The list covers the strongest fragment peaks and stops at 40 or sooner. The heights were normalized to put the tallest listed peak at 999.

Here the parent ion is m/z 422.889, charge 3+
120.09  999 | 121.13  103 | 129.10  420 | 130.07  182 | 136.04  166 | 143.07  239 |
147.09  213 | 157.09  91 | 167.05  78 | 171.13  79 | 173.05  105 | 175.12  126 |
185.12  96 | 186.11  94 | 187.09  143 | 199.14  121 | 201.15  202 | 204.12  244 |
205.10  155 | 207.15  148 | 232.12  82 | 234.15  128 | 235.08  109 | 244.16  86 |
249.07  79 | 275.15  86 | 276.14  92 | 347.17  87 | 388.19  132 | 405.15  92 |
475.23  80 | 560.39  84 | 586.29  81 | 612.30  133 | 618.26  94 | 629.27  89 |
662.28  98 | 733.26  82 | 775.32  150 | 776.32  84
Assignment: FSGSIYHQISK (prob. 0.99)
PTMs: none | Elemental formula: C58H87N15O17 | Theoretical neutral mass: 1265.6404 Da | Bond coverage: 7 of 10 | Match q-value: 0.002 | Species: Exaiptasia diaphana
Interpreted peaks:
* 147.09 = y1
* 234.15 = y2
* 347.17 = y3
* 475.23 = y4
* 612.30 = y5
* 775.32 = y6
* 560.39 = y10²⁺
* 129.10 = y1-H2O
* 207.15 = a2
* 120.09 = imm(F)
* 136.04 = imm(Y)
* 776.32 = y6+i

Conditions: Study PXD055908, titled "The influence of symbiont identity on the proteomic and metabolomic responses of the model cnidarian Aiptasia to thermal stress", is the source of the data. Sample origin: Exaiptasia diaphana. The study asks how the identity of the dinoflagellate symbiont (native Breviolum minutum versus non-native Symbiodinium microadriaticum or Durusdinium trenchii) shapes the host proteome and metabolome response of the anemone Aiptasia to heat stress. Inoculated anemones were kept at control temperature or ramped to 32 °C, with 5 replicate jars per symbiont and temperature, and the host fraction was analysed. Recorded for this sample: material: host tissue fraction (symbionts removed). enzyme=trypsin. The spectra come from Orbitrap Fusion Lumos, and fragmentation was by HCD. MS2 resolution: low (0.5 m/z tolerance).